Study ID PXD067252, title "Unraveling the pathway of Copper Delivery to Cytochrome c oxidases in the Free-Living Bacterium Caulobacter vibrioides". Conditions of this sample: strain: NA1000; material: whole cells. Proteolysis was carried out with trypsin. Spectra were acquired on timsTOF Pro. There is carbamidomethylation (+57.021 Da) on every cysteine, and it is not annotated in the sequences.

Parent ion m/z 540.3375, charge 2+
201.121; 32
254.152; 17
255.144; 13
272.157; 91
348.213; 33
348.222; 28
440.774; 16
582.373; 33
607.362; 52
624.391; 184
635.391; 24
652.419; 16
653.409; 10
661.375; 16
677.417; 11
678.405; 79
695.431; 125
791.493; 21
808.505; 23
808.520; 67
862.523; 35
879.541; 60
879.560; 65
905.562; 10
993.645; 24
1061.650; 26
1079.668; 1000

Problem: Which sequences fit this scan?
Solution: SLAIAPVRPR (almost certain)

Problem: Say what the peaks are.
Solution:
m/z 201.121: b2
m/z 254.152: b3-H2O
m/z 255.144: y2-NH3
m/z 272.157: b3
m/z 348.222: y6 2+
m/z 607.362: y5-NH3
m/z 624.391: y5
m/z 678.405: y6-NH3
m/z 695.431: y6
m/z 791.493: y7-NH3
m/z 808.505: b8
m/z 808.520: y7
m/z 862.523: y8-NH3
m/z 879.560: y8
m/z 905.562: b9
m/z 1079.668: precursor

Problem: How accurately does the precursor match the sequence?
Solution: Calculated m/z 540.3378 implies an error of -0.6 ppm.